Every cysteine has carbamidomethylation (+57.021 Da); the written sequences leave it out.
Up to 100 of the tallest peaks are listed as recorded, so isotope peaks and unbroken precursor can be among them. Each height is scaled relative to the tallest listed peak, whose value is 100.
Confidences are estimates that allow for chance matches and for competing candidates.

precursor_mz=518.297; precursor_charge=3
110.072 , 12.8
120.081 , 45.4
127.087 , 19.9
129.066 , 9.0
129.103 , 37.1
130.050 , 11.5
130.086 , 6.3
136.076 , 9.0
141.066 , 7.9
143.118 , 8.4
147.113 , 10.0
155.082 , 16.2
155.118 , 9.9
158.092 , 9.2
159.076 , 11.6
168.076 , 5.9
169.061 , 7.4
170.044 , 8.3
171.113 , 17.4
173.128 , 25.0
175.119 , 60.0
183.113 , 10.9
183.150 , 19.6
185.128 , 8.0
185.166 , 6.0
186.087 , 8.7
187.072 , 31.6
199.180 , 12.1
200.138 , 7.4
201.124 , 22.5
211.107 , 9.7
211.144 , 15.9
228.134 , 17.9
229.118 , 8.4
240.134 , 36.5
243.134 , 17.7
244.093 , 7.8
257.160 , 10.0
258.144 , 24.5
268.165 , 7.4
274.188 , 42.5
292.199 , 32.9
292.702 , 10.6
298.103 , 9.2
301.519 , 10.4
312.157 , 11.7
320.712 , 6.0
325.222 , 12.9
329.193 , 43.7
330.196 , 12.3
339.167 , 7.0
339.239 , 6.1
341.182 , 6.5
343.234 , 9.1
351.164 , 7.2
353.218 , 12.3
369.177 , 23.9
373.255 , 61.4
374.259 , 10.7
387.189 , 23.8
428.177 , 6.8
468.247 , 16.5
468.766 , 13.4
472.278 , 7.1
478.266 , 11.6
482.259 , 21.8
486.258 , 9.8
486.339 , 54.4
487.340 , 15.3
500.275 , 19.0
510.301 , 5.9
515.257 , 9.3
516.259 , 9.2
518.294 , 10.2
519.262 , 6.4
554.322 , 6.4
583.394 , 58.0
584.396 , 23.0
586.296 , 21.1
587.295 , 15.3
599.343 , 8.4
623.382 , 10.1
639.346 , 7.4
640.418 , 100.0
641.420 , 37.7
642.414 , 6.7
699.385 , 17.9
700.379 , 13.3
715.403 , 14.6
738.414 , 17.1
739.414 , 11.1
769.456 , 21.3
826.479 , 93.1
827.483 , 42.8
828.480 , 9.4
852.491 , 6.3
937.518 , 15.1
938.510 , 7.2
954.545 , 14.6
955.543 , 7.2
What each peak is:
- 175.119: y1 +R
- 274.188: y2 +V
- 373.255: y3 +V
- 486.339: y4 +L
- 583.394: y5 +P
- 292.199: y5^2
- 640.418: y6 +G
- 320.712: y6^2
- 769.456: y7 +E
- 826.479: y8 +G
- 954.545: y9 +Q
- 171.113: b2 +IG
- 258.144: b3 +S
- 500.275: b5 +IE
- 599.343: b6 +V
- 158.092: y1-NH3
- 257.160: y2-NH3
- 623.382: y6-NH3
- 937.518: y9-NH3
- 468.766: y9-H2O^2
- 240.134: b3-H2O
- 353.218: b4-H2O
- 482.259: b5-H2O
- 143.118: a2
- 472.278: a5
- 518.294: parent^3
- 127.087: internal-GP-CO
- 155.082: internal-GP
- 159.076: internal-GE-CO
- 169.061: internal-GE-H2O
- 173.128: internal-SI-CO
- 183.113: internal-SI-H2O
- 183.150: internal-PL-CO
- 186.087: internal-QG
- 187.072: internal-GE
- 200.138: internal-VQ-CO
- 201.124: internal-SI
- 211.107: internal-EV-H2O
- 211.144: internal-PL
- 228.134: internal-VQ
- 229.118: internal-EV
- 243.134: internal-IE
- 244.093: internal-GEG
- 268.165: internal-GPL
- 387.189: internal-GSIE
- 292.702: y5^2+i
- 374.259: y3+i
- 487.340: y4+i
- 584.396: y5+i
- 641.420: y6+i
- 827.483: y8+i
- 828.480: y8+2i
- 955.543: y9+i
Proposed peptide: IGSIEVQGEGPLVVR
How sure: confident
Formula: C68H117N19O22 | Monoisotopic mass: 1551.8621 Da | Backbone bonds with an ion: 12 of 14 | Measured neutral mass: 1551.869 Da | Order not shown by the fragments: I1-G2, I4-E5

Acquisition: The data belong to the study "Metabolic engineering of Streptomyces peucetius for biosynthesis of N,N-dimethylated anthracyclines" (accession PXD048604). The sample was obtained from Streptomyces peucetius subsp. caesius. The digest was prepared with trypsin. Recorded with HCD fragmentation (instrument: Q Exactive HF).